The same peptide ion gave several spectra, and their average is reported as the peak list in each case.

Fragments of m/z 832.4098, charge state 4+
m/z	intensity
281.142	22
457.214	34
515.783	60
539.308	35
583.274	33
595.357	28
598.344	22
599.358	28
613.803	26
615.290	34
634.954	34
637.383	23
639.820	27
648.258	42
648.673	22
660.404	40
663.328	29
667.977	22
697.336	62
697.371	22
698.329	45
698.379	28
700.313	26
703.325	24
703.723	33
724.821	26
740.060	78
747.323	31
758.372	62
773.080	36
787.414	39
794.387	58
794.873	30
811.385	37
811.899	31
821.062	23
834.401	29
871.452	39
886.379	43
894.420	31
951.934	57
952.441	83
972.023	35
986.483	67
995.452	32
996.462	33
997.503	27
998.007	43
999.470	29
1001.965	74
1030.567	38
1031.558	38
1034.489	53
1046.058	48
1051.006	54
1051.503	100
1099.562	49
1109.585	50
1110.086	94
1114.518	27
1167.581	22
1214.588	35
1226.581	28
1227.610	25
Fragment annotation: [(787.41, "y7"), (794.39, "y15(2+)"), (894.42, "y17(2+)"), (951.93, "y18(2+)"), (634.95, "y18(3+)"), (667.98, "y19(3+)"), (1051.01, "y20(2+)"), (539.31, "b5"), (1226.58, "b11"), (952.44, "y18(2+) isotope"), (1051.50, "y20(2+) isotope")]
Candidate: LNPLTGDSEWLVVDEAETEAEVAAPAPTHHK
Match confidence: about even, 60%

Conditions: The sample comes from Zea mays. Fragmentation method: CID.